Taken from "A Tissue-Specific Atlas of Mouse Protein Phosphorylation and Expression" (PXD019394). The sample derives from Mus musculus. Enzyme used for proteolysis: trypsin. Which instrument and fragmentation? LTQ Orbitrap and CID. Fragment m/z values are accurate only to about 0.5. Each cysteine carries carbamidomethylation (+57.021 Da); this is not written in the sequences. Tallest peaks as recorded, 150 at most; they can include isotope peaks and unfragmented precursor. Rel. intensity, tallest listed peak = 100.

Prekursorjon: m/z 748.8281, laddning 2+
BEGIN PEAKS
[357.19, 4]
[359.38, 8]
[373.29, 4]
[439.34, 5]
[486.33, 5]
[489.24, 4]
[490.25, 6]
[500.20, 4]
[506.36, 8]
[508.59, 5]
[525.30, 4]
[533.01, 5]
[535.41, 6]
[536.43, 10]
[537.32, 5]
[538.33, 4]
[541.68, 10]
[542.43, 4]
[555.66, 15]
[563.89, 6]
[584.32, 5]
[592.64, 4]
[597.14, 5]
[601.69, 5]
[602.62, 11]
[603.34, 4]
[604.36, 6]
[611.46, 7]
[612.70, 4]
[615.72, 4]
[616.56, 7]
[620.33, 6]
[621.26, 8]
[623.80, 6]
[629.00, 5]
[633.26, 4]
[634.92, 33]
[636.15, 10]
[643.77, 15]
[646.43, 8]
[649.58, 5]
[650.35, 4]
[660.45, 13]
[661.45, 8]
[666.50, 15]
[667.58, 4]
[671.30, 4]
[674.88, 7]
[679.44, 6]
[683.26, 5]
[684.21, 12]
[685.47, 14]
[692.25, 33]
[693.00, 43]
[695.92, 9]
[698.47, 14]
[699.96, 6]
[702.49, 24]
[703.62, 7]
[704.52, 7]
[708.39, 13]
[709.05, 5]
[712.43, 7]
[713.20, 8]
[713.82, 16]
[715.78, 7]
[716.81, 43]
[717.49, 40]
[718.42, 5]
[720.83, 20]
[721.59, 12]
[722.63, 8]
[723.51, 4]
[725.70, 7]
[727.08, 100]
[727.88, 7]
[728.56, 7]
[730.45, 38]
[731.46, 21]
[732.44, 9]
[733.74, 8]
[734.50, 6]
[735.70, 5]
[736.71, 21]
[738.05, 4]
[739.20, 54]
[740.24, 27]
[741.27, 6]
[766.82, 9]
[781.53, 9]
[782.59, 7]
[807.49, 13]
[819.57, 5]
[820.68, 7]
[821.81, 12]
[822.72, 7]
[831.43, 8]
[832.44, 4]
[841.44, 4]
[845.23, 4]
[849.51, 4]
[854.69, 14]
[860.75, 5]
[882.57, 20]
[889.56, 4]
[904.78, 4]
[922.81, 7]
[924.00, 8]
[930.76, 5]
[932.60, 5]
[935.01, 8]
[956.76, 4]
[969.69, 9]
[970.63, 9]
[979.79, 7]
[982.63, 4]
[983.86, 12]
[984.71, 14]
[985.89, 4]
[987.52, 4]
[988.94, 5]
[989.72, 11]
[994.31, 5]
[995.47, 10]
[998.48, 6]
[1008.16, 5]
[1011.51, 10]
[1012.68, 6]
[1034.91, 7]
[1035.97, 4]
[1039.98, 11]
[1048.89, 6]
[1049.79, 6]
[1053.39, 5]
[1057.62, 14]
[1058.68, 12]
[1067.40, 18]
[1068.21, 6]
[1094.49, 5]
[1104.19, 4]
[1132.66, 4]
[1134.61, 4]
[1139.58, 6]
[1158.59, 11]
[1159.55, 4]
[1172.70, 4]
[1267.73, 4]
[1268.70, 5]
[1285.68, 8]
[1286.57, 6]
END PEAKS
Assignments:
y3 359.38
b4 486.33
y10-H2O++ 634.92
y5 666.50
y5 isotope 667.58
y11++ 692.25
b6-H2O 698.47
y6 781.53
b7 831.43
b7 isotope 832.44
y7 882.57
y8 1011.51
y8 isotope 1012.68
y9 1158.59
y9 isotope 1159.55
y10-H2O 1268.70
Top candidate: LPQM(ox)ETDCFSPR
ID confidence: 99%
Formula: C62H97N17O22S2
Calculated monoisotopic mass: 1495.6436 Da
Precursor error: -1.3 ppm
Intensity explained: 13%
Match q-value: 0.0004